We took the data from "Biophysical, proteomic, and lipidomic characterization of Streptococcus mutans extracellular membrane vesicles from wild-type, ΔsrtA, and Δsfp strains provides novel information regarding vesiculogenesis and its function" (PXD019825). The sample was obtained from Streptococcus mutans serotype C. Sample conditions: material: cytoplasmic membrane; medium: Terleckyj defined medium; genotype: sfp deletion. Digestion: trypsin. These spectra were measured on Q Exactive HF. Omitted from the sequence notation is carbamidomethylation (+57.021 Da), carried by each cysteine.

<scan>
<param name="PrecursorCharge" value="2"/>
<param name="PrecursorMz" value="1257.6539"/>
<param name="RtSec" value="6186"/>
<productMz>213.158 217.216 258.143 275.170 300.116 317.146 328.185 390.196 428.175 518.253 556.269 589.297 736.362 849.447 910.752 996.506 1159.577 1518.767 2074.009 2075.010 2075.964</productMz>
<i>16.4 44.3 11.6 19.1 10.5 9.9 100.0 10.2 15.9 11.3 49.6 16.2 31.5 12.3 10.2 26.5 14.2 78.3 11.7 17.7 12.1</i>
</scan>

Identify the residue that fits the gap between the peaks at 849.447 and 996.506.
The spacing comes out at 147.059. That corresponds to phenylalanine (F), residue mass 147.068.

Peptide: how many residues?
Length: 21 residues.

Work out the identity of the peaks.
275.17 y2 +QK, 390.20 y3 +D, 518.25 y4 +Q, 589.30 y5 +A, 736.36 y6 +F, 849.45 y7 +I, 996.51 y8 +F, 1159.58 y9 +Y, 2074.01 y17, 213.16 b2 +VI, 328.19 b3 +D, 1518.77 b13, 258.14 y2-17, 300.12 PSD internal, 428.18 PSDQ internal, 556.27 PSDQK internal, 2075.01 y17 isotope

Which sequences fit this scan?
VIDLPSDQKPYVYFIFAQDQK - confident

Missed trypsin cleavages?
Zero missed sites.

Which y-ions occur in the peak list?
y2, y3, y4, y5, y6, y7, y8, y9 and y17.

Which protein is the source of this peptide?
Amino acid ABC transporter substrate-binding protein (IGS65_008915, A0AAX1K2E1), residues 208 to 228 (other genes whose proteins hold it: 1).